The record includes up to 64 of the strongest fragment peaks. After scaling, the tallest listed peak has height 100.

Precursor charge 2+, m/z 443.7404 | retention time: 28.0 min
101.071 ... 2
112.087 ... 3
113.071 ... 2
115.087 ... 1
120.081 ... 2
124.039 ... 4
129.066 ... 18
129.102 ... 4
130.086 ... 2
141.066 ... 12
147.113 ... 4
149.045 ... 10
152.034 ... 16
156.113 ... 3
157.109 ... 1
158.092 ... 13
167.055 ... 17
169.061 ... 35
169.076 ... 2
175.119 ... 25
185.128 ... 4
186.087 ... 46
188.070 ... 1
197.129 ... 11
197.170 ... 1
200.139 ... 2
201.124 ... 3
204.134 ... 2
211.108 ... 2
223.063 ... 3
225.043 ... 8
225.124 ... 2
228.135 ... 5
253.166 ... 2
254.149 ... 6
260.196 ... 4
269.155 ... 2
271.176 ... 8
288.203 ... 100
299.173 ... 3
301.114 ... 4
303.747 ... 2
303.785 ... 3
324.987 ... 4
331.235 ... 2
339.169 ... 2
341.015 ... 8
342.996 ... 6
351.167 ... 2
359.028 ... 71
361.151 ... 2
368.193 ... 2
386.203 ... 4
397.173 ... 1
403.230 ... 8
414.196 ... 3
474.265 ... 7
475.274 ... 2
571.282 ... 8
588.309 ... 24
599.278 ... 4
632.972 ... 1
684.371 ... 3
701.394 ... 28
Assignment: QGEQVGIR, probability 0.30; alternatively GQLDGIQR, probability 0.15
Different peptides fit this precursor.
Measured neutral mass: 885.466 Da
Peak assignments (best match): 175.119 y1 +R, 288.203 y2 +I, 701.394 y6, 186.087 b2 +QG, 599.278 b6, 157.109 y1-18, 271.176 y2-17, 684.371 y6-17, 169.061 b2-17, 101.071 a1, 158.092 a2, 571.282 a6, 200.139 internal QV-28, 228.135 internal QV, 414.196 internal GEQV, 112.087 R-17 immonium

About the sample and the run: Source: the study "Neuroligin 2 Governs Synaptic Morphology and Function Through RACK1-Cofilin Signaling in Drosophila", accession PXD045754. The analysed material came from Drosophila melanogaster. Sample conditions: extract: affinity pull-down. Proteins were subjected to digestion with trypsin. MS2 spectra: HCD, acquired on Q Exactive.